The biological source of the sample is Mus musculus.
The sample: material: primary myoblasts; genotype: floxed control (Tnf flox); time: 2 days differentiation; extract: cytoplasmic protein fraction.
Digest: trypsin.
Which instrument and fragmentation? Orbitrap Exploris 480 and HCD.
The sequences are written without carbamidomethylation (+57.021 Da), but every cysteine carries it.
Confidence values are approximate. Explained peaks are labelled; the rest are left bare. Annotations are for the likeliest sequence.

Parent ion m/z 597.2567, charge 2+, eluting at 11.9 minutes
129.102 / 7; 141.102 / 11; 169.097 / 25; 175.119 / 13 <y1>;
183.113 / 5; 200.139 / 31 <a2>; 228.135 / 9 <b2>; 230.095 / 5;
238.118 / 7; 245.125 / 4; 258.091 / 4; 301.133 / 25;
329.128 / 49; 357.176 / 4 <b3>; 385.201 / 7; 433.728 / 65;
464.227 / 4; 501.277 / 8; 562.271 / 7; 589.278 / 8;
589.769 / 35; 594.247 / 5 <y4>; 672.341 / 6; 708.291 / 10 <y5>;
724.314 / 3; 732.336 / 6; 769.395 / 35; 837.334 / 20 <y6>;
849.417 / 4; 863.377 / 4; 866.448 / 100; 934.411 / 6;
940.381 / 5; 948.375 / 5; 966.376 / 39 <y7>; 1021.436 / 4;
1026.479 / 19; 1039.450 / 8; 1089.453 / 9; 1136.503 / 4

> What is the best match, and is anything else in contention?
NLEENCCVR (confidence 99%)

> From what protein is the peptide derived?
Transforming growth factor beta-3 proprotein (Tgfb3, P17125), residues 308 to 316.

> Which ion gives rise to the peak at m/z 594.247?
The annotation at m/z 594.247 is y4, which stands for the last 4 residues (CCVR), charge 1+.

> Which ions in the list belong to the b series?
b2 and b3.